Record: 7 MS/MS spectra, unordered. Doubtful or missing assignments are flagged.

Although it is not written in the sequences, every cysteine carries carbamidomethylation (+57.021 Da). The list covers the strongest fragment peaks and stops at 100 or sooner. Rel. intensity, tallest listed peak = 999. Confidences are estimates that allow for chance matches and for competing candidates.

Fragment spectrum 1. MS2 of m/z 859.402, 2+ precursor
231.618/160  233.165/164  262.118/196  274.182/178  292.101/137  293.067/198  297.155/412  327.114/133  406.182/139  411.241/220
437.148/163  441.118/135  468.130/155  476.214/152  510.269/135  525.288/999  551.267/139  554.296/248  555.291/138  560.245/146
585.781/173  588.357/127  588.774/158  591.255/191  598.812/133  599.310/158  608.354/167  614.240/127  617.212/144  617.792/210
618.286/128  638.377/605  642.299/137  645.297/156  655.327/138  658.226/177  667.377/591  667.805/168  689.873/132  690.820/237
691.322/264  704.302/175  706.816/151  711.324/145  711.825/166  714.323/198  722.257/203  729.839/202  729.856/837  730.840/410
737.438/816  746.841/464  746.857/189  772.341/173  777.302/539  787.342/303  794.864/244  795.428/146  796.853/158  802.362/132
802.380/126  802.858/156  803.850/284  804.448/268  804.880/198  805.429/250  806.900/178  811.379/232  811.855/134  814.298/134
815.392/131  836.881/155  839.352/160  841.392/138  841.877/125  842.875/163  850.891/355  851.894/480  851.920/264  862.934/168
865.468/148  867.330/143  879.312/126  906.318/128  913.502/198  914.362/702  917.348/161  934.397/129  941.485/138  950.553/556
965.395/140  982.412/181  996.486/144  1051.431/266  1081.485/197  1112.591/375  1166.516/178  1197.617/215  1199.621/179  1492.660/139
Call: PQASGLLHHCCFYK
Confidence in the match: 0.98
Alternatives: none found
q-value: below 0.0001
Species: Homo sapiens
Cleavage: one end was not made by the enzyme
Assigned peaks: 777.302: y5, 914.362: y6 +H, 1051.431: y7 +H, 667.805: y10^2 +GLL, 711.324: y11^2 +S, 1492.660: y12 +A, 746.841: y12^2, 297.155: b3 +PQA, 554.296: b6 +SGL, 667.377: b7 +L, 804.448: b8 +H, 941.485: b9 +H, 551.267: b10^2 +C, 802.362: y13-17^2, 913.502: a9, 850.891: parent-17^2, 711.825: y11^2+i, 802.858: y13-17^2+i

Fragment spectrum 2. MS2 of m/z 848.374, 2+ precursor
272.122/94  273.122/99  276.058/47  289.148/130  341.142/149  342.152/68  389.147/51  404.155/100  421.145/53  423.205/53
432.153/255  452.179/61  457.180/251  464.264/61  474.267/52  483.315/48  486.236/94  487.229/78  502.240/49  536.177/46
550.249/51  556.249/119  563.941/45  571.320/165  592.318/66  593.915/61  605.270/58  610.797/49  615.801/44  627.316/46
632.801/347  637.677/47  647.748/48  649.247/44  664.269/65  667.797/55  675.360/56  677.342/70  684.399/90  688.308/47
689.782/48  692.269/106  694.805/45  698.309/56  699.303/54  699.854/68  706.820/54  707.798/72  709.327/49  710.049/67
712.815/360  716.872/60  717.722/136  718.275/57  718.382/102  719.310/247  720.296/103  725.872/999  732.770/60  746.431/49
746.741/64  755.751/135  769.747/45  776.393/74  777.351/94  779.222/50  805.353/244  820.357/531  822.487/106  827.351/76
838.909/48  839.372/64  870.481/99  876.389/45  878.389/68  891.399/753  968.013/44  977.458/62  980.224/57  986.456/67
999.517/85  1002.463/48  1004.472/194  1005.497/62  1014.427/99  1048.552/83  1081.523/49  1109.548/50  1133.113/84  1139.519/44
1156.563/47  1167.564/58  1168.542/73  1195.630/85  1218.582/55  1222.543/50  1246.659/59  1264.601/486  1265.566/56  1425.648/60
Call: GVDCPYLATYVDWH
Confidence in the match: 0.99
Alternatives: none found
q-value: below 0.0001
Species: Homo sapiens
Cleavage: one end was not made by the enzyme
Assigned peaks: 342.152: y2 +WH, 457.180: y3 +D, 556.249: y4 +V, 719.310: y5 +Y, 820.357: y6 +T, 891.399: y7 +A, 1004.472: y8 +L, 1264.601: y10 +PY, 632.801: y10^2, 712.815: y11^2 +C, 272.122: b3 +GVD, 432.153: b4 +C, 692.269: b6 +PY, 805.353: b7 +L, 876.389: b8 +A, 986.456: y8-18, 664.269: a6, 839.372: parent-18^2, 536.177: internal-DCPY

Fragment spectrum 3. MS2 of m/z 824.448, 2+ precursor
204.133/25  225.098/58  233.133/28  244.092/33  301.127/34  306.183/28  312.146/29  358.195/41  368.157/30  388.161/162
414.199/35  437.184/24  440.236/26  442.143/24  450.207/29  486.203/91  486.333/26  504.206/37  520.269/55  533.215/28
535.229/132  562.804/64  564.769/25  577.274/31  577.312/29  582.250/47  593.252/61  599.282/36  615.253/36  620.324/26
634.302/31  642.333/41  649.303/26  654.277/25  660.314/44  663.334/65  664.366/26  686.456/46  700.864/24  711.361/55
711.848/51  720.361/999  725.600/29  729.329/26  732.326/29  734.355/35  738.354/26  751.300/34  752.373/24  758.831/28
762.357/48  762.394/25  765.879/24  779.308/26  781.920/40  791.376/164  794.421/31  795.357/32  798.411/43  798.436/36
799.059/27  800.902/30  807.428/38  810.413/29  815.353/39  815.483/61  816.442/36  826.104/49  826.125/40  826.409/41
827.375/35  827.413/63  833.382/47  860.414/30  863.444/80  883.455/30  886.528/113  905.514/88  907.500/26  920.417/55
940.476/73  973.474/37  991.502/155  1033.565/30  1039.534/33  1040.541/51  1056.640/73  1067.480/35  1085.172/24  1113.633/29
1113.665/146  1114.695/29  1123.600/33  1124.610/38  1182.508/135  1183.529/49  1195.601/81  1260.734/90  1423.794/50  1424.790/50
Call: SHYFGGLAETVLVVR
Confidence in the match: 0.99
Alternatives: none found
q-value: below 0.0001
Species: Homo sapiens
Cleavage: one end was not made by the enzyme
Assigned peaks: 686.456: y6, 886.528: y8 +AE, 1056.640: y10 +GL, 1113.665: y11 +G, 1260.734: y12 +F, 1423.794: y13 +Y, 225.098: b2 +SH, 388.161: b3 +Y, 535.229: b4 +F, 762.357: b7 +GGL, 1424.790: y13+i

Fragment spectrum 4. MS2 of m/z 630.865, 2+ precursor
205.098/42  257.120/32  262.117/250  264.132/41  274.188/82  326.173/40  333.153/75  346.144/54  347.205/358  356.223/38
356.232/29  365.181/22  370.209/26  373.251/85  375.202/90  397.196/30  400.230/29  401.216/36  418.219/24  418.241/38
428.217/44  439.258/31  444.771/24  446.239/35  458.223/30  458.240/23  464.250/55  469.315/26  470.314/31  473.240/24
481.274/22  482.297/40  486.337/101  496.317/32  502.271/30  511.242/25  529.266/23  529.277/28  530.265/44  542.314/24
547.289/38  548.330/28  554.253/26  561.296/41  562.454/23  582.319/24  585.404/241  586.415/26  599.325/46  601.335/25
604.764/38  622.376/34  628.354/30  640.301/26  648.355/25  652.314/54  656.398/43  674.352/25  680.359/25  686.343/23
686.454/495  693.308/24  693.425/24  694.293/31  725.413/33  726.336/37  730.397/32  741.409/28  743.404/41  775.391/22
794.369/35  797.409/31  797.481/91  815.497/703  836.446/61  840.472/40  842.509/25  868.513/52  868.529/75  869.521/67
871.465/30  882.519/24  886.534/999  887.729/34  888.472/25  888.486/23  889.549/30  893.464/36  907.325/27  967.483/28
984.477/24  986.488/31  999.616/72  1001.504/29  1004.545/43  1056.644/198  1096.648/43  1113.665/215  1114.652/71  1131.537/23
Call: FGGLAETVLVVR
Confidence in the match: 0.99
Alternatives: none found
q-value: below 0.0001
Species: Homo sapiens
Cleavage: one end was not made by the enzyme
Assigned peaks: 274.188: y2 +VR, 373.251: y3 +V, 486.337: y4 +L, 585.404: y5 +V, 686.454: y6 +T, 815.497: y7 +E, 886.534: y8 +A, 999.616: y9 +L, 1056.644: y10 +G, 1113.665: y11 +G, 205.098: b2 +FG, 262.117: b3 +G, 375.202: b4 +L, 446.239: b5 +A, 775.391: b8 +ETV, 888.486: b9 +L, 356.232: y3-17, 469.315: y4-17, 797.481: y7-18, 868.529: y8-18, 869.521: y8-17, 1096.648: y11-17, 548.330: y11-18^2, 347.205: a4, 418.241: a5

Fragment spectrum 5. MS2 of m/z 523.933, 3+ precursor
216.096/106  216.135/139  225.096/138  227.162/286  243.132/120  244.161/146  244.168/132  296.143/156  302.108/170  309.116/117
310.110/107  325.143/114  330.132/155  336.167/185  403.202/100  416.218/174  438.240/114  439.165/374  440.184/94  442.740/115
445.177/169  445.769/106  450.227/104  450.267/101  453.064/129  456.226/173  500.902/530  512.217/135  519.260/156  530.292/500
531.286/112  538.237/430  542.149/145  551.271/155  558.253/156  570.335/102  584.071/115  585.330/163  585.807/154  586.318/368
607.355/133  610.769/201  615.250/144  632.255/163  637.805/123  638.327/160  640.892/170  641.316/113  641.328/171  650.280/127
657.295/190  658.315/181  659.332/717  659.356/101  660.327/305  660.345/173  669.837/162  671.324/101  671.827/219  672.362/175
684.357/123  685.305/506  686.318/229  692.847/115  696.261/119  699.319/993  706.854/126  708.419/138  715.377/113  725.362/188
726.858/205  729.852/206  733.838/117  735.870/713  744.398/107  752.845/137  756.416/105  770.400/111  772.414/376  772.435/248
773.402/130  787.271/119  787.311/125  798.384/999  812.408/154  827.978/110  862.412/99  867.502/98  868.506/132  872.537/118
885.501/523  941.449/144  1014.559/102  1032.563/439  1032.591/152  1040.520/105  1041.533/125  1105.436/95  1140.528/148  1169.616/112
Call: VDWHFLLESQAPK
Confidence in the match: 0.99
Alternatives: none found
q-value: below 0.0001
Species: Homo sapiens
Cleavage: one end was not made by the enzyme
Assigned peaks: 244.168: y2 +PK, 530.292: y5 +SQA, 659.332: y6 +E, 772.414: y7 +L, 885.501: y8 +L, 1032.563: y9 +F, 1169.616: y10 +H, 735.870: y12^2 +DW, 538.237: b4, 685.305: b5 +F, 798.384: b6 +L, 1040.520: b8 +LE, 641.328: y6-18, 867.502: y8-18, 1014.559: y9-18, 669.837: y11-17^2, 726.858: y12-18^2, 770.400: a6

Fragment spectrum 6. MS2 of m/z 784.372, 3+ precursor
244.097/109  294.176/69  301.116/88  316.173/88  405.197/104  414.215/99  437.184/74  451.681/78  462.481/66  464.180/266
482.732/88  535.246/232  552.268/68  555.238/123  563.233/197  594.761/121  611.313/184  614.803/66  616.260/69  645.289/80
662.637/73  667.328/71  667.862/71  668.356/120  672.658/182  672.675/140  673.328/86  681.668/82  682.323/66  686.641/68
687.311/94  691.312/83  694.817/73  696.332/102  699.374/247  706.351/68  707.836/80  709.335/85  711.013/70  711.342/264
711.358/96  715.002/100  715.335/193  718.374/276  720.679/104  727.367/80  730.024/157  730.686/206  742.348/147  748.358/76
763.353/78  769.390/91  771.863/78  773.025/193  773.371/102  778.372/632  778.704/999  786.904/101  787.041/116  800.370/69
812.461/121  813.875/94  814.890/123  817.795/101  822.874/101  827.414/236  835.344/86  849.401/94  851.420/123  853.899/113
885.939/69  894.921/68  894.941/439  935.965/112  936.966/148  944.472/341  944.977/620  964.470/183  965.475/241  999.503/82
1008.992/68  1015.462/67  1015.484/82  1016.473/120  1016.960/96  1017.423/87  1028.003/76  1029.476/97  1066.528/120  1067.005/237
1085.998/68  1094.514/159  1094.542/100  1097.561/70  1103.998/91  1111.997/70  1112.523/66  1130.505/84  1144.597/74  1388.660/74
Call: YGNQ(+0.98)VSEHTLGTVHTHSAHFK
Confidence in the match: 0.55
Alternatives: YGN(+0.98)QVSEHTLGTVHTHSAHFK (0.45)
Positional isomers that this scan does not fully resolve.
Species: Homo sapiens
Assigned peaks for the leading candidate: 294.176: y2 +FK, 827.414: y7, 414.215: y7^2, 964.470: y8 +H, 482.732: y8^2, 611.313: y11^2 +GTV, 667.862: y12^2 +L, 718.374: y13^2 +T, 786.904: y14^2 +H, 851.420: y15^2 +E, 894.941: y16^2 +S, 944.472: y17^2 +V, 1008.992: y18^2 +Q(+0.98), 711.013: y19^3 +N, 1094.542: y20^2 +G, 730.024: y20^3, 464.180: b4, 1017.423: b9, 1130.505: b10 +L, 1029.476: b19^2, 709.335: y6-17, 885.939: y16-18^2, 935.965: y17-17^2, 1085.998: y20-17^2, 1112.523: b10-18, 1094.514: b20-17^2, 778.372: parent-18^3, 778.704: parent-17^3, 301.116: internal-GNQ(+0.98), 944.977: y17^2+i

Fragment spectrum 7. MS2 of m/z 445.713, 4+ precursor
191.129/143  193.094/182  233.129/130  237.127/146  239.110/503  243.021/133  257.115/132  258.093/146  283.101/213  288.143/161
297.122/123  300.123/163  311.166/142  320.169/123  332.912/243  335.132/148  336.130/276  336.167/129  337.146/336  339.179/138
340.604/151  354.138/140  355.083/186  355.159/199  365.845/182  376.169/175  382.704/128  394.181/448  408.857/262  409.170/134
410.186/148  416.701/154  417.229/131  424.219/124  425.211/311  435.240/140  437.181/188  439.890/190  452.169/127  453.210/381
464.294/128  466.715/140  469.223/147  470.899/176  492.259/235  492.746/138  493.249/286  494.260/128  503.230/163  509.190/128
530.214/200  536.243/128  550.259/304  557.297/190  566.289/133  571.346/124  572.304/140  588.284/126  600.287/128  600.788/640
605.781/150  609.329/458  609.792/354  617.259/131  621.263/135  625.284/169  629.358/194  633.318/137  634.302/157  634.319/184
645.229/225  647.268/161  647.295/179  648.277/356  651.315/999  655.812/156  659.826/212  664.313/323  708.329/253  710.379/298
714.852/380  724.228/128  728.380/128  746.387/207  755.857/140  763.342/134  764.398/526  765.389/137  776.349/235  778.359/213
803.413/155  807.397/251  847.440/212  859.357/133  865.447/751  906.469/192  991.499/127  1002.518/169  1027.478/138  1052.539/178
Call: YGNQVSEHTLGTVHTH
Confidence in the match: 0.99
Alternatives: none found
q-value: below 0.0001
Species: Homo sapiens
Cleavage: one end was not made by the enzyme
Assigned peaks: 394.181: y3 +HTH, 493.249: y4 +V, 651.315: y6 +GT, 764.398: y7 +L, 382.704: y7^2, 865.447: y8 +T, 609.792: y11^2 +SEH, 439.890: y12^3 +V, 335.132: b3 +YGN, 239.110: y2-18, 376.169: y3-18, 746.387: y7-18, 847.440: y8-18, 424.219: y8-18^2, 492.746: y9-18^2, 600.788: y11-18^2, 193.094: a2, 336.130: internal-SEH-18, 354.138: internal-SEH, 453.210: internal-VSEH

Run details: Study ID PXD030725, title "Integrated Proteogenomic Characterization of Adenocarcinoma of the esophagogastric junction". Derived from Homo sapiens. The sample: material: esophagogastric junction tissue. Enzyme: trypsin. The instrument in this experiment was autoflex.